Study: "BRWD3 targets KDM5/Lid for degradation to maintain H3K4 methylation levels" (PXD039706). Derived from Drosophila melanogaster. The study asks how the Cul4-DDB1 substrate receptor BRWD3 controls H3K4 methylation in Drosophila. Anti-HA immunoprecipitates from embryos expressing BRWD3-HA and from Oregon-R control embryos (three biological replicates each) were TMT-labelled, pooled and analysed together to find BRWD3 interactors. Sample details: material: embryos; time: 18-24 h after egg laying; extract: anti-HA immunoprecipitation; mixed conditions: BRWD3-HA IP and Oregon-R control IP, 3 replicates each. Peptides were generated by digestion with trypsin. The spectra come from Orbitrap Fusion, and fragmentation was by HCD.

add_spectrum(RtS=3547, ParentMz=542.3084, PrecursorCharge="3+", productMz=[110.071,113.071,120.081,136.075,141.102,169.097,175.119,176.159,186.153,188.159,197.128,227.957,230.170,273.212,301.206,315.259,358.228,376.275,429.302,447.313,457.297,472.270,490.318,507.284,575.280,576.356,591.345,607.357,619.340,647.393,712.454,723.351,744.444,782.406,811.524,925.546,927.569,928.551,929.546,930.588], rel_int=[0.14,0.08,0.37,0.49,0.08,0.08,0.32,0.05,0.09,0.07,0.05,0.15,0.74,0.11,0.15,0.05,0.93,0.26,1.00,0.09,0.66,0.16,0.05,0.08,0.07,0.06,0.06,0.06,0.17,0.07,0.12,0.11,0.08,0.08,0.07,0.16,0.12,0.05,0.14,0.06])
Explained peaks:
  376.275 y_1
  447.313 y_2
  576.356 y_3
  647.393 y_4
  744.444 y_5
  472.270 b_2
  619.340 b_3
  782.406 b_4
  429.302 y_2-H2O
  591.345 a_3
  120.081 immonium F
  136.075 immonium Y
  230.170 tag ion
Candidate: (+229.16)-NQFYVPAEAK(+229.16)
Reliability: almost certain
Lower-ranked matches: none in contention
Modified residues: a TMT 6/10/11-plex tag on the N-terminus and a TMT 6/10/11-plex tag on K10
Precursor mass error: +0.5 ppm
Cleavages seen: 8 of 9
Source protein: Large ribosomal subunit protein uL30 (RpL7, P32100)
Position in protein: 82-91
Protein's organism: Drosophila melanogaster